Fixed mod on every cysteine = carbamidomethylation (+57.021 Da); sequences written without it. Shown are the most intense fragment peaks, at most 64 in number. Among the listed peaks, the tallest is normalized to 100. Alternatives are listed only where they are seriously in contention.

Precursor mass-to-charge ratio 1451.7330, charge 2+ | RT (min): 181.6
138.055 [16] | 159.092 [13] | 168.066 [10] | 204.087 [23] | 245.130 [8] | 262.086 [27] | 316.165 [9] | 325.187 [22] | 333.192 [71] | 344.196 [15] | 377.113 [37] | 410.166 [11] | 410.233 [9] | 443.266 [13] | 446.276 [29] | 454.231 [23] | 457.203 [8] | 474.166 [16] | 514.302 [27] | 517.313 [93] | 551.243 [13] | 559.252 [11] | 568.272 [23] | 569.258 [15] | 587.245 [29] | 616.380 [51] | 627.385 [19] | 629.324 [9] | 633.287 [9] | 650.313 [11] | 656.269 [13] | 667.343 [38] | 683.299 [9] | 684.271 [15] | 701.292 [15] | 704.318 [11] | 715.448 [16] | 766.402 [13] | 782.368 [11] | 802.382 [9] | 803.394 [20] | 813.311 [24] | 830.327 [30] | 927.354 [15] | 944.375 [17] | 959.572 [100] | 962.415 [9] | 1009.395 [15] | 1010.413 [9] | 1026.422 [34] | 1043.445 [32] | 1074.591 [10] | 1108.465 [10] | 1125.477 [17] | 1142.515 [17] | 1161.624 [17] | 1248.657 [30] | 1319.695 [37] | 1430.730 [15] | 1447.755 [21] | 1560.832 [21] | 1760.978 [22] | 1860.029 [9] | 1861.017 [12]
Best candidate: NM(ox)DPLNENVVSLLQASSDPFVVAIWK, probability 99%
Chemical formula: C130H204N32O41S
Calculated mass: 2901.4582 Da
Error: -2.3 ppm
Matched intensity: 82%
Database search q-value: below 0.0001
Observed mass: 2901.451 Da
Order not shown by the fragments: N1-M2, S11-L12, P19-F20, W25-K26
Fragment assignments: 159.09 imm. W, 245.13 int. PF, 262.09 b2, 316.17 y2-NH3, 325.19 int. PLN, 333.19 y2, 344.20 int. PFV, 377.11 b3, 410.17 b4-CH4SO, 443.27 int. PFVV, 446.28 y3, 454.23 int. PLNE, 457.20 int. NENV, 474.17 b4, 514.30 int. PFVVA, 517.31 y4, 559.25 a5, 568.27 int. PLNEN, 587.25 b5, 616.38 y5, 627.39 int. PFVVAI, 667.34 int. PLNENV, 684.27 b6-NH3, 701.29 b6, 715.45 y6, 813.31 b7-NH3, 830.33 b7, 927.35 b8-NH3, 944.38 b8, 959.57 y8, 1026.42 b9-NH3, 1043.45 b9, 1074.59 y9, 1125.48 b10-NH3, 1142.52 b10, 1161.62 y10, 1248.66 y11, 1319.70 y12, 1430.73 y13-NH3, 1447.76 y13, 1560.83 y14, 1760.98 y16, 1860.03 y17, 1861.02 y17 iso1

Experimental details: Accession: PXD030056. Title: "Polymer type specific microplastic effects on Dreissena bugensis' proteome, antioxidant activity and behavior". The origin of the sample is Dreissena rostriformis bugensis. Protease: trypsin. The mass spectrometer was Q Exactive HF-X.